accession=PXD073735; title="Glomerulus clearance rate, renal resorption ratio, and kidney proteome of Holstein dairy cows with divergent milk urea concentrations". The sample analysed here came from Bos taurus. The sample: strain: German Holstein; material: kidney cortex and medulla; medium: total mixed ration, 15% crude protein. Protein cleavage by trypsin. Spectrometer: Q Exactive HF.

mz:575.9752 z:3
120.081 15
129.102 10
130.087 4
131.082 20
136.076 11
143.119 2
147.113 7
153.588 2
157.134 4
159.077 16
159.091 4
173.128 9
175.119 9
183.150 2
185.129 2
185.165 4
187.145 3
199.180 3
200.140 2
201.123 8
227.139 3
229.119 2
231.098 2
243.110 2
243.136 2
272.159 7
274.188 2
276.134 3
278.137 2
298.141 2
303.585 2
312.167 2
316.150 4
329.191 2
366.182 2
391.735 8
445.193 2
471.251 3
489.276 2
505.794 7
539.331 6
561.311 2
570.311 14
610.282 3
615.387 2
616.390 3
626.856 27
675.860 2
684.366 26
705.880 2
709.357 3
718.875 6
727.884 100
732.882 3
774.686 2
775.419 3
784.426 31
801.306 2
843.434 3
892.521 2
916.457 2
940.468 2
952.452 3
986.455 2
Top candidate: SAISDIEVESRPLPGR - 99%
Mods: none | Theoretical neutral mass: 1724.9057 Da | Mass error: -1.1 ppm | Intensity explained: 72% | Backbone bonds with an ion: 10 of 15 | From protein: Valine--tRNA ligase, mitochondrial (VARS2, F1N6L1) | Location: 365-380 | Protein's organism: Bos taurus
Matched peaks:
m/z 131.082: a2
m/z 157.134: int. AI-CO
m/z 159.077: b2
m/z 173.128: int. IS-CO
m/z 175.119: y1
m/z 185.129: int. AI
m/z 201.123: int. IS
m/z 229.119: int. DI
m/z 272.159: b3
m/z 298.141: int. ISD-H2O
m/z 312.167: y3-NH3
m/z 316.150: int. ISD
m/z 329.191: y3
m/z 391.735: y7 2+
m/z 445.193: int. SDIE
m/z 505.794: y9 2+
m/z 539.331: y5
m/z 561.311: y10-H2O 2+
m/z 570.311: y10 2+
m/z 626.856: y11 2+
m/z 675.860: y12-NH3 2+
m/z 684.366: y12 2+
m/z 718.875: y13-H2O 2+
m/z 727.884: y13 2+
m/z 775.419: y14-H2O 2+
m/z 784.426: y14 2+